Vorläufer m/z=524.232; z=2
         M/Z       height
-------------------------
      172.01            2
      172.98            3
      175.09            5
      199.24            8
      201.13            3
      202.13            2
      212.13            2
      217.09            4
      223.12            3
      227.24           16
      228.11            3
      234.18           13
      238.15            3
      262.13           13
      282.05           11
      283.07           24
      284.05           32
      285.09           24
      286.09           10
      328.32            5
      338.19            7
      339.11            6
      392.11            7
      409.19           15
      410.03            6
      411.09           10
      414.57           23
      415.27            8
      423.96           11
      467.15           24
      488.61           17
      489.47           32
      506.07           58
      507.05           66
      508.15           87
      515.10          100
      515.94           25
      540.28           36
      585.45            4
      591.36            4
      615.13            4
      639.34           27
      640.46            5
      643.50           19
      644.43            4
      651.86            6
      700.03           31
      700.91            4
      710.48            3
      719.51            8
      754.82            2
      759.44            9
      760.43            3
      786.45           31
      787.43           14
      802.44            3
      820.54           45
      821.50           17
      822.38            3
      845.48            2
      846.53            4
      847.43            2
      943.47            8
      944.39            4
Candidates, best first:
* NFM[Oxidation]VN[Deamidated]SYR 95%
Modifications: oxidation on M3 and deamidation on N5
Calculated monoisotopic mass: 1046.4491 Da
Share of listed intensity explained: 39%
Cleavages seen: 6 of 7
Organism: Saccharomyces cerevisiae
Measured neutral mass: 1046.449 Da
Order taken from the database: N5-S6
Fragment matches: parent-H2O(2+) at 515.10, b4 at 508.15, y4 at 540.28, y6 at 786.45, y5 at 639.34, y7(2+) at 467.15, b3 at 409.19, y6+i at 787.43, b2 at 262.13, a2 at 234.18, b3-NH3 at 392.11, y2 at 338.19, y5+i at 640.46, y1 at 175.09

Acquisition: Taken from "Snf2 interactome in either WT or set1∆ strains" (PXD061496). The sample under study is from Saccharomyces cerevisiae. Conditions of this sample: material: Snf2-GFP affinity purification; extract: GFP nanobody pull-down, in-gel trypsin digest. The protease here was trypsin. The experiment used Orbitrap Fusion as its mass spectrometer. Expect fragment mass errors of up to 0.5 m/z.